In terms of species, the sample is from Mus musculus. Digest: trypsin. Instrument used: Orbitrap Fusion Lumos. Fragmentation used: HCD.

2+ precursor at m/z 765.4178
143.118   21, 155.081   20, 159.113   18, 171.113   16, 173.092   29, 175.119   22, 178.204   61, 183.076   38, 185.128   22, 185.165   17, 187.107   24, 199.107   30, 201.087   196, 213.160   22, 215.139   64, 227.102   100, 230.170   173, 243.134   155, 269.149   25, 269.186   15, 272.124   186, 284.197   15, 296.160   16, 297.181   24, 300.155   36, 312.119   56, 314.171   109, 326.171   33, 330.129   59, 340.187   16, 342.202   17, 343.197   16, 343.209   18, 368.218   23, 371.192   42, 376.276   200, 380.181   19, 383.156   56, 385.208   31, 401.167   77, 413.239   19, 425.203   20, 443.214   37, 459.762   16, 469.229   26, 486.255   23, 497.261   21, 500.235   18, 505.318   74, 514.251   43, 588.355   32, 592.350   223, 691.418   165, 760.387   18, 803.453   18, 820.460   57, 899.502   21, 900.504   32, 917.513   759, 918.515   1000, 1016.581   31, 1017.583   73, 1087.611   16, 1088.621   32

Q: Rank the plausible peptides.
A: LEAEAVPEVSEK(tmt)
Certainty: 0.99
Alternatives: nothing close

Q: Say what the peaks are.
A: internal AV-CO (143.118), internal VS-CO (159.113), internal AV (171.113), internal EA-CO (173.092), internal EA-H2O (183.076), internal VS (187.107), internal PE-CO (199.107), internal EA (201.087), a2 (215.139), internal PE (227.102), whole tag (230.170), b2 (243.134), internal AEA (272.124), b3-H2O (296.160), internal EAV (300.155), internal EAE-H2O (312.119), b3 (314.171), internal VPE (326.171), internal EAE (330.129), internal AEAV (371.192), y1 (376.276), internal EAEA (401.167), b4-H2O (425.203), b4 (443.214), a5 (486.255), y2 (505.318), b5 (514.251), y3 (592.350), y4 (691.418), y5 (820.460), y6-H2O (899.502), y6 (917.513), y7 (1016.581), y8 (1087.611)

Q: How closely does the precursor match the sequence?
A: The calculated m/z is 765.4166, so the error is +1.5 ppm.

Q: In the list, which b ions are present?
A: b2, b3, b4 and b5.